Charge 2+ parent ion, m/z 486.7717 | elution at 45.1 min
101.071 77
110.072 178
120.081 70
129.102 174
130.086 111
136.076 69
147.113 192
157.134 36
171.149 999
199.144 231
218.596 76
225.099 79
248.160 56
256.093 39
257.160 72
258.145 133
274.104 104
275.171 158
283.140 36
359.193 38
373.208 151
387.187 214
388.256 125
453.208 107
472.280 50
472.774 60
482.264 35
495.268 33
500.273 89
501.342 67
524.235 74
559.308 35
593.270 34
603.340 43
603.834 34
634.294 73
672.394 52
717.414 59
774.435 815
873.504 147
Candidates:
#1 NSVLSVPEK | probable
Modifications: none
Chemical formula: C42H73N11O15
Calculated monoisotopic mass: 971.5288 Da
Explained intensity: 18%
Cleavages seen: 5 of 8
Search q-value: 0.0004
Protein match: Receptor tyrosine-protein kinase erbB-4 (Erbb4, Q61527)
Residues whose order the peaks leave open: N1-V3, P7-E8
Identified fragments: [(129.102, "y1-H2O"), (130.086, "y1-NH3"), (147.113, "y1"), (258.145, "y2-H2O"), (283.140, "b3-H2O"), (373.208, "y3"), (472.280, "y4"), (559.308, "y5"), (672.394, "y6")]
Likely interfering peptide: VVGSELIQK/2 at m/z 486.79, with b2 199.144, y2 275.171, y3 388.256, y4 501.342, y6 717.414, y7 774.435, y8 873.504

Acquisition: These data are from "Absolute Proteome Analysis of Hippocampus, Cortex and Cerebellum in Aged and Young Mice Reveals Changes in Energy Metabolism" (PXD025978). Sample species: Mus musculus. Conditions of this sample: strain: C57BL/10J; extract: SDS lysate, MED FASP LysC and trypsin digest. Proteolysis was carried out with trypsin. Fragmentation: HCD; instrument: Q Exactive HF.